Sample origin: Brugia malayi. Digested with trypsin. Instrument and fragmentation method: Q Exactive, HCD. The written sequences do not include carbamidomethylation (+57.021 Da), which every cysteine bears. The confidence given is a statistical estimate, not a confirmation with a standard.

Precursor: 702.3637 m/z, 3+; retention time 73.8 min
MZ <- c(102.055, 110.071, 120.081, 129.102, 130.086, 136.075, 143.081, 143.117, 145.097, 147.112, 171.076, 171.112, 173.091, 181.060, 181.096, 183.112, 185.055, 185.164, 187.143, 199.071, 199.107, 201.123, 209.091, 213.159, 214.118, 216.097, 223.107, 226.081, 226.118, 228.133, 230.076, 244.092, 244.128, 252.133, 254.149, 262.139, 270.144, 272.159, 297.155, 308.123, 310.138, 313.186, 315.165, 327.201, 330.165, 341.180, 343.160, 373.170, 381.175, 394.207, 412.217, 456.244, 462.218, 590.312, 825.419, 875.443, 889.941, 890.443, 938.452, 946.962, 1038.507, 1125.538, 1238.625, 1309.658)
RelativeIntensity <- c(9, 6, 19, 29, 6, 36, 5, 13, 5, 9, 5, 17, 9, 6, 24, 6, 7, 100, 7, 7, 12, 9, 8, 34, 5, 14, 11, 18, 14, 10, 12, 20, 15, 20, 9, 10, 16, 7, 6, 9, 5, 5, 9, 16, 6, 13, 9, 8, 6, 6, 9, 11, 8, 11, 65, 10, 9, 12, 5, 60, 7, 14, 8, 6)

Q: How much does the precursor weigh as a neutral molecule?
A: Taking the proton mass 1.00728 off the m/z and then multiplying by 3 gives 2104.069 Da.

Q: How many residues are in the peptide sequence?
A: 20 amino acid residues.

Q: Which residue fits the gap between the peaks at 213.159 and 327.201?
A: A residue mass of 114.043, that of asparagine (N), matches the observed gap of 114.042.

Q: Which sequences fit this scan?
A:
- VINEPTAAALSYGLDKAEDK: 0.99

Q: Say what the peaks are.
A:
102.055	E immonium
129.102	y1-H2O
130.086	y1-NH3
136.075	Y immonium
143.081	internal-AA
143.117	internal-GL-CO
145.097	internal-TA-CO
147.112	y1
171.112	internal-GL
173.091	internal-TA
181.096	internal-PT-H2O
183.112	internal-LS-H2O
185.164	a2
199.107	internal-PT
201.123	internal-LS
213.159	b2
214.118	internal-AAA
216.097	internal-NE-CO
226.081	internal-NE-H2O
228.133	internal-IN
244.092	internal-NE
244.128	y2-H2O
252.133	internal-PTA-H2O
254.149	internal-ALS-H2O
262.139	y2
270.144	internal-PTA
272.159	internal-ALS
308.123	internal-SYG
315.165	internal-DKA
327.201	b3
341.180	internal-PTAA
373.170	y3-H2O
412.217	internal-PTAAA
456.244	b4
462.218	y4
590.312	y5
825.419	y16^2+
875.443	y8
889.941	y17^2+
890.443	y17^2+ isotope
938.452	y18-NH3^2+
946.962	y18^2+
1038.507	y9
1125.538	y10
1238.625	y11
1309.658	y12

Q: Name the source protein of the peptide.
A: Bm13662, isoform a (bma-hsp-6, A0A0H5S7C6), residues 207 to 226.

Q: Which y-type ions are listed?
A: y1, y2, y4, y5, y8, y9, y10, y11, y12, y16, y17 and y18.

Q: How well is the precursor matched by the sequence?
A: From the calculated m/z, 702.3635, an error of +0.2 ppm follows.